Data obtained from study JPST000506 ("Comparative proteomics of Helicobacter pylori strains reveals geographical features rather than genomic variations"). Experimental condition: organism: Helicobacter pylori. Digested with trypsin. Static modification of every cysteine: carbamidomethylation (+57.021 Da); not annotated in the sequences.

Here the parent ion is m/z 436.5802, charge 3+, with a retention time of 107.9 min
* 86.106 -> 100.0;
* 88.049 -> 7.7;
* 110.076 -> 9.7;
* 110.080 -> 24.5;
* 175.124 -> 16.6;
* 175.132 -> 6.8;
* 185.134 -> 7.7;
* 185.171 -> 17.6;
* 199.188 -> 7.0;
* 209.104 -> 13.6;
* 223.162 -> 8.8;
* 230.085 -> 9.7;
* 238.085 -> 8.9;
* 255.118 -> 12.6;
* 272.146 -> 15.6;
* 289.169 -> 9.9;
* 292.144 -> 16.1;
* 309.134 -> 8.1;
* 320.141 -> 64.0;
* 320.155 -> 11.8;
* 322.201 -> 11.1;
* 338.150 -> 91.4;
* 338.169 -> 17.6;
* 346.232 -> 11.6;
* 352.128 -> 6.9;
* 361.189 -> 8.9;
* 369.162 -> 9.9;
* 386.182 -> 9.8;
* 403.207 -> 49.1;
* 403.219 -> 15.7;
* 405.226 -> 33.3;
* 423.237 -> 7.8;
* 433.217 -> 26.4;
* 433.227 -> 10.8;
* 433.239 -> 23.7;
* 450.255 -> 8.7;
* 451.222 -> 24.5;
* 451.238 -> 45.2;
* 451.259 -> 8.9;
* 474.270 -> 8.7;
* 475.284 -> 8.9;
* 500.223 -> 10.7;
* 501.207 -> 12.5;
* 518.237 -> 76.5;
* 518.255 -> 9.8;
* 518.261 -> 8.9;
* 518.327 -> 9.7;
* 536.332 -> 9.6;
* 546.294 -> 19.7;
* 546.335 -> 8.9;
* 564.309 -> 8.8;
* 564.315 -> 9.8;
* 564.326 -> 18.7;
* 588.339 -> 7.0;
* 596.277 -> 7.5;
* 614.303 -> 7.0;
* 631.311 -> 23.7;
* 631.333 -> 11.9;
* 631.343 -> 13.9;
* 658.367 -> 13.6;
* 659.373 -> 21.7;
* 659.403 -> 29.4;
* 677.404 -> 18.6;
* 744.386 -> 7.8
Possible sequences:
1. EAHIILLDNNR [99%]
Modified residues: none | Molecular formula: C56H94N18O18 | Calculated monoisotopic mass: 1306.6993 Da | Precursor error: +14.8 ppm | Explained intensity: 38% | Bond coverage: 6 of 10 | Measured neutral mass: 1306.719 Da
Annotation: 403.207 [y3] | 518.237 [y4] | 631.311 [y5] | 744.386 [y6] | 338.150 [b3] | 451.222 [b4] | 564.315 [b5] | 677.404 [b6] | 386.182 [y3-17] | 500.223 [y4-18] | 501.207 [y4-17] | 320.141 [b3-18] | 433.217 [b4-18] | 546.294 [b5-18] | 423.237 [a4]